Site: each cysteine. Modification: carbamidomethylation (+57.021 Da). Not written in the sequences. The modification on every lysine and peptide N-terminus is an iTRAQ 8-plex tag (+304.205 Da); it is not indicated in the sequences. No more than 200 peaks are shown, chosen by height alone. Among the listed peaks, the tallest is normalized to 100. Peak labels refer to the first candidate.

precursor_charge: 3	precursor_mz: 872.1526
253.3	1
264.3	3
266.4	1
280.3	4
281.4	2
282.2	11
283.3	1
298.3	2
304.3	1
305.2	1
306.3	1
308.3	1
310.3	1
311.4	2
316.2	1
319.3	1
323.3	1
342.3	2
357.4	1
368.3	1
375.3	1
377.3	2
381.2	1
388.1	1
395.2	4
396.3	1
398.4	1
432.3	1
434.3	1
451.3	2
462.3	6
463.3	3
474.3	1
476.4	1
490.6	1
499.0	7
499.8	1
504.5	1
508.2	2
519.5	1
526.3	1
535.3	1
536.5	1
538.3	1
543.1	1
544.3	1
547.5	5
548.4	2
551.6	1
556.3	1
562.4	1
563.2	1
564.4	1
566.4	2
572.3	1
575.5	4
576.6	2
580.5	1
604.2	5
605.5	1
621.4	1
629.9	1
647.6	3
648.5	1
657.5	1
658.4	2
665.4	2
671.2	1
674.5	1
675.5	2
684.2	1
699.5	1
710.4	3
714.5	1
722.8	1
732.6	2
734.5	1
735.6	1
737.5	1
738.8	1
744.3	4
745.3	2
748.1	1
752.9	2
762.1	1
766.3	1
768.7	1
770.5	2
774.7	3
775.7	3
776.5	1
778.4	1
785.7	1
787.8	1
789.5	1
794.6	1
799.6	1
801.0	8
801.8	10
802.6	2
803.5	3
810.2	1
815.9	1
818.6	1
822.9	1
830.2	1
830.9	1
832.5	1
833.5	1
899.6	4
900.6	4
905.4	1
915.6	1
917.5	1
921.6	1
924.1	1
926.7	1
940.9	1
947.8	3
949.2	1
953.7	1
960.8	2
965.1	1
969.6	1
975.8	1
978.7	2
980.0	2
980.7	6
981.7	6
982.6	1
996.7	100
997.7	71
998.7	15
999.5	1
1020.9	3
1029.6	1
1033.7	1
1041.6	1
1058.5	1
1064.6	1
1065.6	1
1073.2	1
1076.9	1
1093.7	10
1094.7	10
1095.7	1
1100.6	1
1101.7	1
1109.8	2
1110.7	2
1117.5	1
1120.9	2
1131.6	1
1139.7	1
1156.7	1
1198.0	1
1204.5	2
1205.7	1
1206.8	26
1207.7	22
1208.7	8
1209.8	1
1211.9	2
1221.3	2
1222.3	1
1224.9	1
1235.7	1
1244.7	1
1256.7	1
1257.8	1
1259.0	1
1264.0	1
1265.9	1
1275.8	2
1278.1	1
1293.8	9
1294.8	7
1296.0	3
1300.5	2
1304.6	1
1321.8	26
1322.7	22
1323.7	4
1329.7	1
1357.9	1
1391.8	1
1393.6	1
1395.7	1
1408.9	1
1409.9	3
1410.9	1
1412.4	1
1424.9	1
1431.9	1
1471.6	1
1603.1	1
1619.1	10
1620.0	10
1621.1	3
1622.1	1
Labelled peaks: y4+ 462.3, y5+ 575.5, y8+ 899.6, y9+ 996.7, y9++ 499.0, y12+ 1293.8, y12++ 647.6, b2+ 566.4, b6+ 980.7, b7+ 1093.7, b8+ 1206.8, b9+ 1321.8, b12+ 1619.1, b18++ 1120.9, b12-H2O++ 801.0, b20-H2O++ 1211.9, y5+ M+1 576.6, y9+ M+1 997.7, b8+ M+1 1207.7, y12+ M+1 1294.8, b9+ M+1 1322.7, b12+ M+1 1620.0
Likeliest peptide: NM[+15.9949]VSDLLIDPSLPPQVISSLR, 99%
Monoisotopic mass: 2613.4354 Da | Intensity explained: 55% | Protein: cGMP-inhibited 3',5'-cyclic phosphodiesterase 3B (Pde3b, Q63085) | Observed mass: 2613.436 Da | Order taken from the database: N1-M2, V3-L6, P10-L12, P14-V16, S19-R21

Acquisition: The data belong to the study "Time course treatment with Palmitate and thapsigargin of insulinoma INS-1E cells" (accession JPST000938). This sample is of Rattus rattus origin. Sample conditions: material: INS-1E insulinoma cells; strain: INS-1E. Enzyme used for proteolysis: trypsin. The mass spectrometer used was LTQ Orbitrap Velos, with CID as the fragmentation method. Low-resolution MS/MS; allow 0.5 m/z on fragment masses.